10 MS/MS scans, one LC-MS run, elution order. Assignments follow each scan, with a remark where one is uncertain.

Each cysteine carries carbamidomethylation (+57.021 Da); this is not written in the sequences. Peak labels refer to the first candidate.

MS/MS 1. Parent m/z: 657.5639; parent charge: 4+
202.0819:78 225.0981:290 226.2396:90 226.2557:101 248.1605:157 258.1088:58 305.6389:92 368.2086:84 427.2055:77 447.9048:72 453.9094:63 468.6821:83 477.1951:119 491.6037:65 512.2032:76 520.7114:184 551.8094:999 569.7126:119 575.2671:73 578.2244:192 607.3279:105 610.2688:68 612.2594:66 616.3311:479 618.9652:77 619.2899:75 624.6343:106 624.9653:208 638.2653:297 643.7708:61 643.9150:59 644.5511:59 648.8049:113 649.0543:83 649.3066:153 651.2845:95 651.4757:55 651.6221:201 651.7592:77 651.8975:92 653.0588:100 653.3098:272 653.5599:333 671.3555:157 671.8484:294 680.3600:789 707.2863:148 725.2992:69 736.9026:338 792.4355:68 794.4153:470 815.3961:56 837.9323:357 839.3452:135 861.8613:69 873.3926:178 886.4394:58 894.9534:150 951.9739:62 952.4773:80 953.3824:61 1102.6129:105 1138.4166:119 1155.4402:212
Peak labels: int(SN) 202.0819 | int(HS) 225.0981 | int(QE) 258.1088 | y11^3 368.2086 | b4-98 427.2055 | y13^3 453.9094 | b8-17^2 468.6821 | b8^2 477.1951 | y14^3 491.6037 | b9-17^2 512.2032 | b9^2 520.7114 | y11^2 551.8094 | b10-17^2 569.7126 | b10^2 578.2244 | y12-18^2 607.3279 | a5 610.2688 | y12^2 616.3311 | b5 638.2653 | parent-18^4 653.0588 | parent-17^4 653.3098 | parent-17^4 iso1 653.5599 | y13-18^2 671.3555 | y13-17^2 671.8484 | y13^2 680.3600 | b6-18 707.2863 | b6 725.2992 | y14^2 736.9026 | y8 792.4355 | y15^2 794.4153 | y16^2 837.9323 | b7 839.3452 | y17-17^2 886.4394 | y17^2 894.9534 | y18^2 951.9739 | y18^2 iso1 952.4773 | b8 953.3824 | y11 1102.6129 | b10-17 1138.4166 | b10 1155.4402
Ranking:
  SRS(+79.97)NLSNNSDIQEPGRPPAGHSVK, 65%
  S(+79.97)RSNLSNNSDIQEPGRPPAGHSVK, 25%
The doubt is over which residue is modified.
Observed mass: 2626.226 Da

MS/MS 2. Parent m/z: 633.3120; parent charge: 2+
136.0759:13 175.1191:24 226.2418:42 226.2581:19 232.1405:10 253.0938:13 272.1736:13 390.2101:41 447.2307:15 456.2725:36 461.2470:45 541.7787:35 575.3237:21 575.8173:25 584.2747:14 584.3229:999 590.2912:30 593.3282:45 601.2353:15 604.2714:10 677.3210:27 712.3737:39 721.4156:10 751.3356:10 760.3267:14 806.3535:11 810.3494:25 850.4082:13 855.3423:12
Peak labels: y1 175.1191 | y2 232.1405 | a2 272.1736 | y4 447.2307 | b3 456.2725 | parent-98^2 584.3229 | y7-98 712.3737 | b6-98 721.4156 | y7 810.3494
Ranking:
  IWRPVS(+79.97)SQGR, 90%
Modifications: phosphorylation on S6 | Bond coverage: 4 of 9 | Observed mass: 1264.609 Da | Residues the ladder does not order: I1-R3, P4-S6, S7-Q8

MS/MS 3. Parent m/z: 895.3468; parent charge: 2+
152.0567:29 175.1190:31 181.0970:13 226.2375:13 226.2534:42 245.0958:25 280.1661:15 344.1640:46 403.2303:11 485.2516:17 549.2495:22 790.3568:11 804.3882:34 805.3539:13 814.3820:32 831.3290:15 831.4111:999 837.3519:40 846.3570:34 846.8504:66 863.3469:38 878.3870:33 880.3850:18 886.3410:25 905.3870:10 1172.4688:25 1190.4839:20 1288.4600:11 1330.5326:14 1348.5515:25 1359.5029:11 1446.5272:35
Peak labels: y1 175.1190 | b2-64 181.0970 | b2 245.0958 | b3-64 280.1661 | b3 344.1640 | y3 403.2303 | y6 790.3568 | parent-98^2 846.3570 | parent-64^2 863.3469 | parent-18^2 886.3410 | y7 905.3870 | y10-98 1190.4839 | y10 1288.4600 | y12-98 1348.5515 | y11 1359.5029 | y12 1446.5272
Ranking:
  M(+15.99)PVSAS(+79.97)SEDEEEVER, 55%
  M(+15.99)PVSASS(+79.97)EDEEEVER, 40%
The doubt is over which residue is modified.
Observed mass: 1788.679 Da

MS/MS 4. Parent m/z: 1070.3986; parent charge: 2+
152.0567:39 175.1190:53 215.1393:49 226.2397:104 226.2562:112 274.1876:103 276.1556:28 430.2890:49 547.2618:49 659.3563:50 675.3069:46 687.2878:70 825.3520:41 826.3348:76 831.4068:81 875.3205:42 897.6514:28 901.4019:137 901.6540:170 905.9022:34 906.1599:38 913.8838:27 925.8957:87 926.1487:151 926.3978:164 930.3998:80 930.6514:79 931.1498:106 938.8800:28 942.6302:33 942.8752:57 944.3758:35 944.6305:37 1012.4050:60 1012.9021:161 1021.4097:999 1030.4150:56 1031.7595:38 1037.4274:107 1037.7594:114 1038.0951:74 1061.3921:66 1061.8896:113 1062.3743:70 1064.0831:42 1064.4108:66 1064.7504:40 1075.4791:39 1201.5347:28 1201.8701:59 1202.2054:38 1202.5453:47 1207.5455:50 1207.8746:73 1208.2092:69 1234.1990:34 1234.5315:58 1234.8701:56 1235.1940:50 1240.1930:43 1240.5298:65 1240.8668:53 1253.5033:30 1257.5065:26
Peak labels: y1 175.1190 | y3 430.2890 | y5 659.3563 | y12-98^2 687.2878 | y14-98^2 826.3348 | y7 831.4068 | y14^2 875.3205 | parent-98^2 1021.4097 | parent-18^2 1061.3921 | parent-17^2 1061.8896 | y9 1075.4791
Ranking:
  AFGDYDNS(+79.97)DEDGDNDVRR, 90%
Modifications: phosphorylation on S8 | Bond coverage: 6 of 17 | Observed mass: 2138.783 Da | Residues the ladder does not order: A1-D4, Y5-D9, E10-D11, G12-D13, N14-D15, V16-R17

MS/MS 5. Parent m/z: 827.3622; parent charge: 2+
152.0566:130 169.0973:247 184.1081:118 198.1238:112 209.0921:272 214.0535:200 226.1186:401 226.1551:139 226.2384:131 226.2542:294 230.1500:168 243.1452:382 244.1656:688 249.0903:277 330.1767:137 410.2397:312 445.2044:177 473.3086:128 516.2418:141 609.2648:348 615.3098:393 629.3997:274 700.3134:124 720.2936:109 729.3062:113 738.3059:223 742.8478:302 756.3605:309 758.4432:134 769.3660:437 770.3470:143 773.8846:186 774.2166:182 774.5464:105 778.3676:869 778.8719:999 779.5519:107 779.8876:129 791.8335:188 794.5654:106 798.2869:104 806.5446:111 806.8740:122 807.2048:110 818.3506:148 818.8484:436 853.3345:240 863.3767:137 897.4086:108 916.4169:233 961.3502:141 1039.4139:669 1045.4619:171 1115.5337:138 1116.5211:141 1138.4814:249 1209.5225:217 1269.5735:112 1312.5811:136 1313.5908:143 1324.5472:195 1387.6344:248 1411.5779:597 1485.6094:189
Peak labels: b2-17 226.1186 | y2-18 226.1551 | b2 243.1452 | y2 244.1656 | b3 330.1767 | b4 445.2044 | b5 516.2418 | y5 609.2648 | b6 615.3098 | y6-18 720.2936 | y6 738.3059 | y13^2 770.3470 | parent-98^2 778.3676 | parent-98^2 iso1 778.8719 | parent-18^2 818.3506 | parent-17^2 818.8484 | y7 853.3345 | b8 916.4169 | y8 1039.4139 | b9 1045.4619 | y9 1138.4814 | y10 1209.5225 | b12-98 1312.5811 | y12-98 1313.5908 | y11 1324.5472 | y12 1411.5779
Ranking:
  NKSDAVWDEPTS(+79.97)PK, 95%
Modifications: phosphorylation on S12 | Bond coverage: 10 of 13 | Observed mass: 1652.710 Da | Residues the ladder does not order: P10-S12, P13-K14

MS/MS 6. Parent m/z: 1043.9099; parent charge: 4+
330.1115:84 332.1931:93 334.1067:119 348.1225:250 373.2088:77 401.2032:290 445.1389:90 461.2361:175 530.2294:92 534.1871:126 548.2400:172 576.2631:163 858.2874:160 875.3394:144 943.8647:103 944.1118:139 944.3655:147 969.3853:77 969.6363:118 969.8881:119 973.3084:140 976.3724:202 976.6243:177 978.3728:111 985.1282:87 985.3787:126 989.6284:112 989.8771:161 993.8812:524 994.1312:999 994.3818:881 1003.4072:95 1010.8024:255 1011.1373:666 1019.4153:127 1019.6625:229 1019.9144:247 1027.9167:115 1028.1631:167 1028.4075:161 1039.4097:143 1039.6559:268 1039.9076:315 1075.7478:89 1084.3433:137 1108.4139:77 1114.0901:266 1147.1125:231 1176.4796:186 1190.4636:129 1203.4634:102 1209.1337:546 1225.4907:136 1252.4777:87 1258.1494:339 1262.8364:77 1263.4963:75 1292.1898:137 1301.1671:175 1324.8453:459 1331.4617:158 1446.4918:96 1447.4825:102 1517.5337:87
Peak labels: int(AEM(+15.99)-18) 330.1115 | y3 332.1931 | int(EM(+15.99)G) 334.1067 | int(AEM(+15.99)) 348.1225 | a4 373.2088 | b4 401.2032 | y4 461.2361 | b5-18 530.2294 | b5 548.2400 | y5 576.2631 | y7 858.2874 | y8-98 875.3394 | y8 973.3084 | y17-18^2 993.8812 | y26^3 994.3818 | parent-98^4 1019.4153 | parent-98^4 iso1 1019.6625 | parent-98^4 iso2 1019.9144 | parent-64^4 1027.9167 | parent-64^4 iso1 1028.1631 | parent-64^4 iso2 1028.4075 | parent-18^4 1039.4097 | parent-17^4 1039.6559 | parent-17^4 iso1 1039.9076 | y28^3 1075.7478 | y9-17 1084.3433 | y29^3 1114.0901 | y30^3 1147.1125 | y32^3 1209.1337 | y33^3 1258.1494 | y34^3 1301.1671 | y35^3 1324.8453 | y11 1331.4617 | y12 1446.4918 | y13 1517.5337
Ranking:
  SIAEM(+15.99)GEVDEDSESSAKEEEKTEEADTEQDS(+79.97)DDENAK, 90%
Modifications: oxidation on M5 and phosphorylation on S31 | Bond coverage: 16 of 36 | Observed mass: 4171.610 Da | Residues the ladder does not order: S1-I2, G6-E7, E10-D11, S12-E24, T27-Q29, S31-D32, N35-K37

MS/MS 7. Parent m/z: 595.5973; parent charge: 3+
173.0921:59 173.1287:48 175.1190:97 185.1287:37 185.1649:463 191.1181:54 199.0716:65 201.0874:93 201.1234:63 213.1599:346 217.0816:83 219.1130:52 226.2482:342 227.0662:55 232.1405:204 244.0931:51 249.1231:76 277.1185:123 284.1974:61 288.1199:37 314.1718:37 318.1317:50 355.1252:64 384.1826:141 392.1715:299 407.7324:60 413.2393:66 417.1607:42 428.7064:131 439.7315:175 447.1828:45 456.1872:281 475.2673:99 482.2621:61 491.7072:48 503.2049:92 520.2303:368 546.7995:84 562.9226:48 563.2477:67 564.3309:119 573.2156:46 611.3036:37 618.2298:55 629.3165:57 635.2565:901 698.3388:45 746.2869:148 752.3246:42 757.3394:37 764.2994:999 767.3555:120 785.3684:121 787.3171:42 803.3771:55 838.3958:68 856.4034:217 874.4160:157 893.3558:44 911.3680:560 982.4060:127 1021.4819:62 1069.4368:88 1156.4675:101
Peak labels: int(AE-28) 173.0921 | y1 175.1190 | int(LA) 185.1287 | a2 185.1649 | int(AF-28) 191.1181 | int(ES-18) 199.0716 | int(AE) 201.0874 | b2 213.1599 | int(ES) 217.0816 | int(AF) 219.1130 | y2 232.1405 | int(DQ) 244.0931 | int(FE-28) 249.1231 | int(FE) 277.1185 | b3 284.1974 | int(AES) 288.1199 | int(LAE) 314.1718 | y5^2 318.1317 | y3 392.1715 | b4 413.2393 | int(AESE) 417.1607 | y7-18^2 447.1828 | y7^2 456.1872 | b5-18 482.2621 | y8^2 491.7072 | y4-17 503.2049 | y4 520.2303 | b6-18 611.3036 | y5-17 618.2298 | b6 629.3165 | y5 635.2565 | b7-18 698.3388 | y6-18 746.2869 | y6 764.2994 | b8-18 785.3684 | b8 803.3771 | b9-18 856.4034 | b9 874.4160 | y7-18 893.3558 | y7 911.3680 | y8 982.4060 | b10 1021.4819 | y9 1069.4368 | y10 1156.4675
Ranking:
  VLAESESSAFEDQCGR, 99%
Modifications: only the fixed ones | Bond coverage: 13 of 15 | Observed mass: 1783.770 Da | Residues the ladder does not order: V1-L2, S5-E6

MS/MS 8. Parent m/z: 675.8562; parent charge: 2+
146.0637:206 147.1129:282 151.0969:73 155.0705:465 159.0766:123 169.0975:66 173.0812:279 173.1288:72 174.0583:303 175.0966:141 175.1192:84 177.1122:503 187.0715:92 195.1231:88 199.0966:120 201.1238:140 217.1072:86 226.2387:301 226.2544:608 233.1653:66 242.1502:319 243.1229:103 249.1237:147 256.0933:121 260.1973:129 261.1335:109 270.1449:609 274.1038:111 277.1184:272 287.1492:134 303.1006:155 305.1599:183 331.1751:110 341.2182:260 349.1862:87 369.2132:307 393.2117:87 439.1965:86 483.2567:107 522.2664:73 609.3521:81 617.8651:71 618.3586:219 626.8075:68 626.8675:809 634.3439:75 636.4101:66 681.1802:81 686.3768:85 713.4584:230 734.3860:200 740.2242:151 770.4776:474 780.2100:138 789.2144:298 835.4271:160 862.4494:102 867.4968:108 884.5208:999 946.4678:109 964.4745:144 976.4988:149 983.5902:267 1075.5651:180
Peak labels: y1 147.1129 | y2 260.1973 | b3-98 270.1449 | b4-98 369.2132 | b5-98 483.2567 | parent-98^2 626.8675 | y7 713.4584 | y8 770.4776 | y9-17 867.4968 | y9 884.5208 | y10 983.5902
Ranking:
  SS(+79.97)LVNGPTAALLK, 55%
  S(+79.97)SLVNGPTAALLK, 45%
The doubt is over which residue is modified.
Observed mass: 1349.698 Da

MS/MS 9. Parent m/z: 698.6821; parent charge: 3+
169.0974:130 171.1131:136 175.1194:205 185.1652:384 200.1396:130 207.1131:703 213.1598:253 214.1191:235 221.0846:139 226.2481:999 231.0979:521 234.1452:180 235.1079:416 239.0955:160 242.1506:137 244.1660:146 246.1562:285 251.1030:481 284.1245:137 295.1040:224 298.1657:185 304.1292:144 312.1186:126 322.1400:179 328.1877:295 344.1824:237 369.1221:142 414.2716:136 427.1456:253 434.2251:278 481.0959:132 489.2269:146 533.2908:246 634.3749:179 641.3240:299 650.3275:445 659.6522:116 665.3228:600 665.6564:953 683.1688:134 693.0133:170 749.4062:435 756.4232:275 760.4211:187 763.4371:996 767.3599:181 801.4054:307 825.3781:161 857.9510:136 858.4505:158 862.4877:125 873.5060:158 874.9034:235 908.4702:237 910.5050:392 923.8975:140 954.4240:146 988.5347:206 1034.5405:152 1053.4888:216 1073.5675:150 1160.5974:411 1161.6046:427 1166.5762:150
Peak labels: a2 185.1652 | b2 213.1598 | b3 328.1877 | y6 634.3749 | y19^3 665.6564 | parent-17^3 693.0133 | y7 749.4062 | y8 862.4877 | y10 1034.5405
Ranking:
  VLDVIDCTGSGDIDTSTVVK, 90%
Modifications: only the fixed ones | Bond coverage: 7 of 19 | Observed mass: 2093.024 Da | Residues the ladder does not order: V4-S10, G11-D12, T15-K20

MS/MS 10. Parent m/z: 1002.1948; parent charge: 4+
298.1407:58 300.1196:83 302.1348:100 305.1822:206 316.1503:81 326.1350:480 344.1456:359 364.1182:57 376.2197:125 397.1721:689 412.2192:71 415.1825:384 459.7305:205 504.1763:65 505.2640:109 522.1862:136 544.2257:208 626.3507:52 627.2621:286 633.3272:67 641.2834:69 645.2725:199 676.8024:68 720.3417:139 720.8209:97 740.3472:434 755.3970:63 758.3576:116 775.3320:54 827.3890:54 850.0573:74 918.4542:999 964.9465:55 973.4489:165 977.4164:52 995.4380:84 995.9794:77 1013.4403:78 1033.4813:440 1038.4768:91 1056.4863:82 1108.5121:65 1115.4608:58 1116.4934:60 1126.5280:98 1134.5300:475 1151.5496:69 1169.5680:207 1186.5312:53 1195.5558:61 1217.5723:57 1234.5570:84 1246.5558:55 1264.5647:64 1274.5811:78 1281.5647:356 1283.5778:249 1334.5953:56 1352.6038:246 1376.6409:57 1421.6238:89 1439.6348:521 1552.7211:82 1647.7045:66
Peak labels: int(ETA) 302.1348 | y3 305.1822 | a3 316.1503 | b3-18 326.1350 | b3 344.1456 | int(M(+15.99)TD) 364.1182 | y4 376.2197 | b4-18 397.1721 | b4 415.1825 | y9^2 459.7305 | y5 505.2640 | b5 544.2257 | b6-18 627.2621 | y6 633.3272 | y12^2 641.2834 | b6 645.2725 | y13^2 676.8024 | b7-18 740.3472 | b7 758.3576 | y16^2 827.3890 | y9 918.4542 | y19^2 964.9465 | b9 973.4489 | y10 1033.4813 | b10-18 1056.4863 | y11 1134.5300 | b11-18 1169.5680 | y12-64 1217.5723 | y24^2 1234.5570 | y12 1281.5647 | y13-18 1334.5953 | y13 1352.6038 | y14-18 1421.6238 | y14 1439.6348 | y15 1552.7211
Ranking:
  (+42.01)-AETAETINTTISS(+79.97)PPPESESSTTISAM(+15.99)TDPTSQEAASK, 65%
  (+42.01)-AETAETINTT(+79.97)ISSPPPESESSTTISAM(+15.99)TDPTSQEAASK, 15%
  (+42.01)-AETAETINTTIS(+79.97)SPPPESESSTTISAM(+15.99)TDPTSQEAASK, 10%
The doubt is over which residue is modified.
Observed mass: 4004.750 Da

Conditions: The analysed material came from Arabidopsis thaliana. Sample conditions: strain: Col-0; genotype: wild type; material: shoot; treatment: abscisic acid (ABA); dose: 50 µM; time: 90 min; extract: phosphopeptide enrichment (HAMMOC). Proteins were cut into peptides with trypsin. Fragmentation was carried out by HCD, with Q Exactive as the instrument.